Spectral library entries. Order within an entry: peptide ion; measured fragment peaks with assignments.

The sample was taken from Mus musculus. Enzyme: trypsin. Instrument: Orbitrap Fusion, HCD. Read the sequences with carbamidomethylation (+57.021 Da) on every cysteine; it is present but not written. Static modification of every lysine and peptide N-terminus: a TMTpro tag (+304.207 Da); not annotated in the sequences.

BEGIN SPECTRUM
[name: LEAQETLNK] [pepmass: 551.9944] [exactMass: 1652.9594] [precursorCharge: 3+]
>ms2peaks
101.071 12 <Imm-Q>
102.055 9 <Imm-E>
110.071 5
120.081 5
167.081 4
173.494 17
173.504 20
175.119 8
187.144 15 <int. TL-CO>
195.076 6
200.103 11 <int. AQ>
209.653 5
213.087 13
215.139 5 <int. TL>
230.170 13
241.082 14
258.108 5 <int. QE>
305.215 27 <cleaved tag>
309.694 18
312.119 4
318.207 5
342.130 4
352.203 4
388.289 21
409.248 4
418.300 41 <b1>
442.276 5
445.596 9
451.322 54 <y1>
461.305 4
473.962 5
519.349 4 <a2>
522.310 5
546.340 10
547.343 100 <b2>
564.364 7
565.365 97 <y2>
580.363 4
590.385 9 <a3>
600.369 6 <b3-H2O>
617.382 5
618.380 76 <b3>
635.406 11
635.898 5
651.401 6
654.414 4
661.423 5 <y3-NH3>
667.896 4
678.448 23 <y3>
686.356 4
718.443 9 <a4>
745.959 11
746.440 60 <b4>
748.968 8
779.495 11 <y4>
847.487 5 <a5>
875.481 33 <b5>
958.518 27 <b6-H2O>
976.526 8 <b6>
1330.774 7
1332.767 7
1336.787 4
1342.819 5
1582.388 4
END SPECTRUM
Assignment confidence: 0.99

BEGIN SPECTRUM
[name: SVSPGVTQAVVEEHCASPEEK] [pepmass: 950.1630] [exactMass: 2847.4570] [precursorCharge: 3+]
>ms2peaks
102.624 5
108.357 5
108.362 4
110.071 11 <Imm-H>
111.112 5
112.182 5
136.076 30
136.322 5
137.729 5
138.055 14
145.061 6
159.683 6
173.497 100
173.506 22
182.155 6
201.892 7
205.443 7
230.170 19
244.899 7
247.281 8
248.222 7
278.114 8
305.216 9 <cleaved tag>
392.247 14 <b1>
416.250 7
451.322 40 <y1>
477.009 9
477.051 14
491.315 14 <b2>
508.344 29
560.336 10 <b3-H2O>
566.322 51
578.349 36 <b3>
580.365 12 <y2>
615.856 8
665.392 8
671.409 19
732.424 14 <b5>
806.460 43 <y4>
831.491 30 <b6>
859.487 8
862.969 10 <b14 2+>
893.495 25 <y5>
917.422 11
928.984 16
929.103 8
942.978 11 <b15 2+>
944.155 13 <prec-H2O 3+>
964.531 27 <y6>
978.493 14 <b16 2+>
1013.011 10 <b17-H2O 2+>
1022.014 12 <b17 2+>
1082.276 8
1124.559 20 <y7>
1131.639 11 <b9>
1136.069 16 <y18 2+>
1213.644 8
1329.779 10 <b11>
1344.173 13
1346.690 11
1656.593 9
1851.090 10
END SPECTRUM
Assignment confidence: 0.99

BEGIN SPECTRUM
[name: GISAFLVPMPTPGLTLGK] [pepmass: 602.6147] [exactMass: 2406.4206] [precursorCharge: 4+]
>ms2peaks
120.081 48 <Imm-F>
153.102 11
155.082 10 <int. PG>
171.113 7 <int. GL>
173.493 13
173.502 38
187.144 9 <int. LT-CO>
197.129 3 <int. VP>
199.108 6 <int. PT>
201.106 17 <int. PM-CO>
215.139 4 <int. LT>
229.101 15 <int. PM>
240.171 4
268.166 11 <int. PGL>
272.676 4
305.216 5 <cleaved tag>
308.194 9
317.200 3
351.204 13
353.184 3 <int. PTPG>
362.236 6 <b1>
369.214 5 <int. TPGL>
390.734 6
409.191 4
427.202 5 <int. PMPT>
451.322 19 <y1>
454.306 3
464.289 4
466.269 3 <int. PTPGL>
475.321 9 <b2>
477.020 4
477.059 4
477.097 3
482.300 3 <int. PGLTL>
486.315 8 <y7-H2O 2+>
495.321 19 <y7 2+>
507.340 6
508.344 91 <y2>
520.410 3
544.344 8 <b3-H2O>
549.305 6
562.354 14 <b3>
594.373 5 <y9 2+>
605.398 3 <a4>
615.380 7 <b4-H2O>
621.428 24 <y3>
632.390 4
633.391 71 <b4>
649.352 3
679.437 3
722.476 17 <y4>
729.394 4
752.465 13 <a5>
756.720 3
777.399 7
779.459 6
780.460 100 <b5>
865.548 4 <a6>
892.583 4 <y6>
893.543 52 <b6>
989.634 19 <y7>
992.613 16 <b7>
1187.733 4 <y9>
1764.766 3
END SPECTRUM
Assignment confidence: 0.99

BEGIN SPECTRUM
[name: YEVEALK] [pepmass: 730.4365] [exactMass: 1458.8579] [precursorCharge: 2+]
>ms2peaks
101.071 7
104.053 11
110.072 14
120.081 12
136.076 13 <Imm-Y>
159.092 14
173.498 71
175.120 36
186.124 19
213.088 7
226.119 8
230.171 30
232.178 10
233.181 20
285.158 7
296.200 8
305.216 34 <cleaved tag>
323.227 7
375.236 13
376.255 8
388.290 11
389.152 16
390.307 18
404.285 11
418.301 47
451.323 100 <y1>
471.497 7
477.271 10
477.321 8
477.364 9
508.345 10
532.343 10
542.510 7
564.409 19 <y2>
566.350 7
581.364 10
631.415 16
635.442 13 <y3>
639.381 7
645.287 8
676.387 12
677.423 7
696.393 29 <b3>
721.427 12
764.487 11 <y4>
775.463 11
825.440 16 <b4>
862.489 13
879.507 9
881.449 7
896.475 20 <b5>
903.520 8
913.512 8
1009.561 17 <b6>
1042.578 20
1126.337 8
1155.661 9
1230.709 8
1281.699 11
1297.647 16
1297.738 9
1298.723 78
1302.737 55
1304.746 63
END SPECTRUM
Assignment confidence: 0.85

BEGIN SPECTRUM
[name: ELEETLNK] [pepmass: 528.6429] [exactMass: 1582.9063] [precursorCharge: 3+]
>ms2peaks
102.055 29 <Imm-E>
104.053 23
110.072 10
120.081 14
136.076 9
143.118 6
149.537 6
149.546 11
149.555 15
149.566 25
149.576 13
149.586 10
167.082 7
169.134 5
175.119 6
187.144 13 <int. TL-CO>
194.648 7
195.077 10
200.140 12
213.088 8
215.140 8 <int. TL>
230.170 10
232.177 5
233.181 8
241.081 6
280.165 5
303.183 5
305.215 32 <cleaved tag>
376.252 5
388.289 21
406.265 9 <a1>
434.258 46 <b1>
450.318 9
451.321 95 <y1>
461.305 9
463.285 5
487.279 6
491.279 7
519.347 7 <a2>
534.322 10
547.343 59 <b2>
550.390 33
565.364 88 <y2>
576.331 5
592.327 8
603.249 9
605.359 22
621.427 20
648.390 8 <a3>
676.385 76 <b3>
678.447 12 <y3>
706.407 10
733.398 7
734.401 100
773.449 6
777.432 11 <a4>
805.427 61 <b4>
830.473 22
845.378 6
862.446 7
865.441 45
878.478 7 <a5>
888.464 36 <b5-H2O>
906.474 27 <b5>
END SPECTRUM
Assignment confidence: 0.99